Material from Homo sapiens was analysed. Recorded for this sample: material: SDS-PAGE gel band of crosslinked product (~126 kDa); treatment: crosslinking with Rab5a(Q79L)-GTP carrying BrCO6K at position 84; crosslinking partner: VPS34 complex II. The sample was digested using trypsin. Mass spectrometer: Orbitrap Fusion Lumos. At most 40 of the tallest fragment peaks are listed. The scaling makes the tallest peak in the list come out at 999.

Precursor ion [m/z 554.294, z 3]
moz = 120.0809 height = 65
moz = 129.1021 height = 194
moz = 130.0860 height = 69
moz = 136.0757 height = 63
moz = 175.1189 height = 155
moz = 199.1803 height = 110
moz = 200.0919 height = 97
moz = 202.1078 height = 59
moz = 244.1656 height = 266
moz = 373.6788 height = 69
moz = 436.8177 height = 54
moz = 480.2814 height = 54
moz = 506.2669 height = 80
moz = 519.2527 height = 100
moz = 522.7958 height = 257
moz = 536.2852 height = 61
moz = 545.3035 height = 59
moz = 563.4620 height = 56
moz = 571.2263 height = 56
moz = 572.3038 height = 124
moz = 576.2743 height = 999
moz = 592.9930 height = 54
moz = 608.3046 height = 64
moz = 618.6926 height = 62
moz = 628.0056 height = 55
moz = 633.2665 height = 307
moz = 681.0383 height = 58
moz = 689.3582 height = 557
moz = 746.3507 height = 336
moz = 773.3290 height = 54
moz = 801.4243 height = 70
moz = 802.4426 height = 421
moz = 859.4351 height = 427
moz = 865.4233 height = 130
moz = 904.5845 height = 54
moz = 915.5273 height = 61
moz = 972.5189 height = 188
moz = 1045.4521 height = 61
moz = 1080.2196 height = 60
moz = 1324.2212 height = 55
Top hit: KC(cam)TDQLLLLGQTDR (confidence 99%)
Chemical formula: C69H121N21O24S
Monoisotopic mass: 1659.8614 Da
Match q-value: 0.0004
From protein: WD repeat-containing protein 11 (WDR11, Q9BZH6)
Neutral mass: 1659.860 Da
Peak assignments:
175.12	y1 +R
519.25	y4 +QTD
576.27	y5 +G
689.36	y6 +L
802.44	y7 +L
915.53	y8 +L
633.27	b5
746.35	b6 +L
373.68	b6++
859.44	b7 +L
972.52	b8 +L